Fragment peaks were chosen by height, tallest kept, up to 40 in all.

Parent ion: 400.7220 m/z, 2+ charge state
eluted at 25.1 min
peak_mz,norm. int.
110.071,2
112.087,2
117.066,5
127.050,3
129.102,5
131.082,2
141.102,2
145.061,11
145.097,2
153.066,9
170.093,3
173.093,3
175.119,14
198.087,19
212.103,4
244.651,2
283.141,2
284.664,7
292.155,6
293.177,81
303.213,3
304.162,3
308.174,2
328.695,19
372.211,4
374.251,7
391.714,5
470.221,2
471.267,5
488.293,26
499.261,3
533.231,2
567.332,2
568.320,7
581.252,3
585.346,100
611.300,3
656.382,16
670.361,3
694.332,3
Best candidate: GSAPNAKR, confident, 99%
Modifications: none | Molecular formula: C32H57N13O11 | Calculated mass: 799.4300 Da | Bonds covered: 7 of 7 | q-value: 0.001 | Observed mass: 799.429 Da | Cleavage: one end was not made by the enzyme | Order not shown by the fragments: none
Labelled peaks:
m/z 112.087: imm R-NH3
m/z 117.066: a2
m/z 127.050: b2-H2O
m/z 145.061: b2
m/z 175.119: y1
m/z 198.087: b3-H2O
m/z 212.103: internal-PN
m/z 244.651: y4^2
m/z 283.141: internal-APN
m/z 284.664: y5-NH3^2
m/z 293.177: y5^2
m/z 303.213: y2
m/z 328.695: y6^2
m/z 372.211: y7^2
m/z 374.251: y3
m/z 391.714: prec-H2O^2
m/z 471.267: y4-NH3
m/z 488.293: y4
m/z 568.320: y5-NH3
m/z 585.346: y5
m/z 656.382: y6

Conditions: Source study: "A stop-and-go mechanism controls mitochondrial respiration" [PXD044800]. Source species: Saccharomyces cerevisiae. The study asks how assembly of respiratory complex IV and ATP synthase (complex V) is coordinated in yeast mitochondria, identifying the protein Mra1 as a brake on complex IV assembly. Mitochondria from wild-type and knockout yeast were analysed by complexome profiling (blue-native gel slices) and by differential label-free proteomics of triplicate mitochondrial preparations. Recorded for this sample: material: mitochondria. Protease for the digest: trypsin. Tandem mass spectra were obtained on Orbitrap Exploris 480.